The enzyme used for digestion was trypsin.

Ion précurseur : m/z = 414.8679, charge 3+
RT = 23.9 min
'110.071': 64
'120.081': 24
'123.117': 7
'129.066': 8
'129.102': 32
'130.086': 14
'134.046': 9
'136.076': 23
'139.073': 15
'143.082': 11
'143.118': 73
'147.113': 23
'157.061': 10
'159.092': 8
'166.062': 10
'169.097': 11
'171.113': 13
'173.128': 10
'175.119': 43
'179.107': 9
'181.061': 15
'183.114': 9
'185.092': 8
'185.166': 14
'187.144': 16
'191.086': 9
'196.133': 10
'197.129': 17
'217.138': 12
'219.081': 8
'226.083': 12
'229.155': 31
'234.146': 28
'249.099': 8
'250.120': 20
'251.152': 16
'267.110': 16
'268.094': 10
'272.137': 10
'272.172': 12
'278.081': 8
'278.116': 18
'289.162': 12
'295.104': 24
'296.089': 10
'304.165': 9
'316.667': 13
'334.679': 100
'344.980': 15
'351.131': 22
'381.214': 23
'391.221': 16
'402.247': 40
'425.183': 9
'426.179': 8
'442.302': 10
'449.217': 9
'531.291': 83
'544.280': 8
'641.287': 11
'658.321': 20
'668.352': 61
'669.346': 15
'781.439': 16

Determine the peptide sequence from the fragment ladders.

Precursor m/z 414.8679, charge 3+, neutral mass 1241.582 Da.

Take water plus a proton (19.018) as the start and read the y series from the C-terminus:
y1 175.119: +156.101 = R
y2 289.162: +114.043 = N
y3 402.247: +113.085 = L/I
y4 531.291: +129.044 = E
y5 668.352: +137.061 = H
y6 781.439: +113.087 = L/I
Subtract the last y ion from the whole peptide (MH+): 461.15 = residues left unassigned

From these steps alone: <461.15>LHELNR. Mass does not tell L from I, so L stands for either.

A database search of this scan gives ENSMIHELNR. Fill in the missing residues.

ENSM weighs 461.158, for the gap of 461.15.
Total: 1241.582 Da calculated, 1241.582 Da from the precursor.

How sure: very strong, 99%
Peak assignments: 175.119 is y(1), 289.162 is y(2), 402.247 is y(3), 531.291 is y(4), 668.352 is y(5), 334.679 is y(5)^2, 781.439 is y(6), 391.221 is y(6)^2, 272.137 is y(2)-NH3, 226.083 is b(2)-H2O, 110.071 is imm. H